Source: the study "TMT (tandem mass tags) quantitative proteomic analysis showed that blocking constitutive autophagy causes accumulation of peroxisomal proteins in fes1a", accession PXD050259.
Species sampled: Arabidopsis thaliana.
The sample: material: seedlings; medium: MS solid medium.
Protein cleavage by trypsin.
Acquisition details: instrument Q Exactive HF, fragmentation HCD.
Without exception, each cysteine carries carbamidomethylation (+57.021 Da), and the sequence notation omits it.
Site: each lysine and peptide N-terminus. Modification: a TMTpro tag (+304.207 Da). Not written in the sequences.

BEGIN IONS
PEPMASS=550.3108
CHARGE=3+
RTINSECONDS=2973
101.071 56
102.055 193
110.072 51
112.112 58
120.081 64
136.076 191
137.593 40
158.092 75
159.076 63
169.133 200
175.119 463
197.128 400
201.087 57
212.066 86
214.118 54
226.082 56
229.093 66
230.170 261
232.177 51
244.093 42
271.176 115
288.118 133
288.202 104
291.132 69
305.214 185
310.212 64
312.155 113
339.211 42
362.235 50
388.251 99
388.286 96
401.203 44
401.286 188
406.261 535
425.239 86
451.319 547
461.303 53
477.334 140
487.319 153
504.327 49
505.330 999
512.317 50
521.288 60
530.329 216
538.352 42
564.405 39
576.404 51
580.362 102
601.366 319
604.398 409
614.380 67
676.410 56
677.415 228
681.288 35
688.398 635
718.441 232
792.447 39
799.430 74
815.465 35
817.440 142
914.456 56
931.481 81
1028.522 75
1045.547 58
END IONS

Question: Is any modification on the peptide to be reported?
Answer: No.

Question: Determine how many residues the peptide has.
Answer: Residue count: 12.

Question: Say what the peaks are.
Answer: 102.055 imm. E, 158.092 y1-NH3, 159.076 internal SA, 175.119 y1, 201.087 internal AE, 214.118 internal VN, 226.082 internal NE-H2O, 229.093 internal NN, 244.093 internal NE, 271.176 y2-NH3, 288.118 internal ESA, 288.202 y2, 305.214 cleaved tag, 401.203 internal SAEI, 401.286 y3, 406.261 b1, 477.334 a2, 487.319 b2-H2O, 505.330 b2, 512.317 y4-H2O, 530.329 y4, 576.404 a3, 601.366 y5, 604.398 b3, 688.398 y6, 718.441 b4, 799.430 y7-H2O, 817.440 y7, 914.456 y8-NH3, 931.481 y8

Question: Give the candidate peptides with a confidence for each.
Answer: {"TVVNNESAEIIR": "99%"}